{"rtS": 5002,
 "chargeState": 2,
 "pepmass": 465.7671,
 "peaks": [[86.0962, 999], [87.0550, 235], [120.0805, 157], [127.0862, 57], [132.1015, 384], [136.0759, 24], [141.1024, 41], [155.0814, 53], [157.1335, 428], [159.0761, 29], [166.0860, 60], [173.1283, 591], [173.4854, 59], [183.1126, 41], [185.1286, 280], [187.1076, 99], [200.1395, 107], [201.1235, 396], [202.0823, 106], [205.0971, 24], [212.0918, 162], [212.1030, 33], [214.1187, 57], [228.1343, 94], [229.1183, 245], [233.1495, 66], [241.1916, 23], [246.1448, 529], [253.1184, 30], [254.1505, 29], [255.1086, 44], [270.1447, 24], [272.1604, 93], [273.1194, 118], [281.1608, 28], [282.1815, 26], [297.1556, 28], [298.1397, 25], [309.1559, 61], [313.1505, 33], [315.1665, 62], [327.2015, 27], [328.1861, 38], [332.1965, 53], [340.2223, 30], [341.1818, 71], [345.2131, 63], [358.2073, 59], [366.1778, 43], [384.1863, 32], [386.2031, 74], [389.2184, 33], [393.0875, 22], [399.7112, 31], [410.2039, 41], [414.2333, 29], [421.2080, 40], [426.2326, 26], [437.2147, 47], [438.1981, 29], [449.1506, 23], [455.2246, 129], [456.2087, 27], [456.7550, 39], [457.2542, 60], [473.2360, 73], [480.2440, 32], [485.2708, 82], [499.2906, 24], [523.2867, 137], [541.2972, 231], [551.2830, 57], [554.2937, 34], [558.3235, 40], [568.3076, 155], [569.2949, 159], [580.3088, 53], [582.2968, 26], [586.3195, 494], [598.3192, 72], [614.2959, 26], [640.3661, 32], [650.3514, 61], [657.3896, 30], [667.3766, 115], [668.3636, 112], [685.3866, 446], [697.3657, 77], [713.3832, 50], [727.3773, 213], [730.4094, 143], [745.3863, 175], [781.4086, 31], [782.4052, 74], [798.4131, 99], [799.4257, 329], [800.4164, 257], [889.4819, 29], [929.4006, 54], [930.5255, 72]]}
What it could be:
#1 SLASNIVNL | 99%
PTMs: none; Formula: C40H71N11O14; Calculated monoisotopic mass: 929.5182 Da; Bond coverage: 6 of 8; Protein's organism: Homo sapiens
Peak identities: {"imm. L/I": 86.0962, "imm. N": 87.0550, "y_1": 132.1015, "int(AS)": 159.0761, "a_2": 173.1283, "b_2-H2O": 183.1126, "b_2": 201.1235, "int(SN)": 202.0823, "int(VN)": 214.1187, "y_2-H2O": 228.1343, "y_2-NH3": 229.1183, "y_2": 246.1448, "b_3-H2O": 254.1505, "int(ASN-H2O)": 255.1086, "b_3": 272.1604, "int(ASN)": 273.1194, "int(SNI-H2O)": 297.1556, "int(SNI)": 315.1665, "y_3-H2O": 327.2015, "y_3-NH3": 328.1861, "b_4-H2O": 341.1818, "y_3": 345.2131, "int(LASN)": 386.2031, "int(SNIV)": 414.2333, "b_5-H2O": 455.2246, "b_5-NH3": 456.2087, "parent-NH3++": 457.2542, "b_5": 473.2360, "a_6": 558.3235, "b_6-H2O": 568.3076, "b_6-NH3": 569.2949, "b_6": 586.3195, "a_7": 657.3896, "b_7-H2O": 667.3766, "b_7-NH3": 668.3636, "b_7": 685.3866, "y_7-NH3": 713.3832, "y_7": 730.4094, "b_8-NH3": 782.4052, "b_8": 799.4257, "parent": 930.5255}
Probably co-isolated: AIFGPPNTL [z=2] - b_2 185.1286, y_2 233.1495, b_3 332.1965, b_4 389.2184, y_5 541.2972, y_6 598.3192, b_7 697.3657, y_7 745.3863, b_8 798.4131

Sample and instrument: Sample from Homo sapiens. The study characterises the HLA class I immunopeptidome of an Ewing sarcoma cell line expressing HLA-A*02:01 to find presented epitopes of the tumour-associated antigen LOXHD1. Cells were analysed before and after interferon gamma exposure, and the eluted peptides were fractionated into pools before LC-MS. Sample details: run type: fraction series; strain: SK-N-MC expressing HLA-A*02:01; material: cells; health: Ewing sarcoma; treatment: untreated; extract: HLA class I peptides (bb7.2 immunoprecipitation); fraction: 5. Prep note: protease digestion skipped. The experiment used Orbitrap Fusion as its mass spectrometer.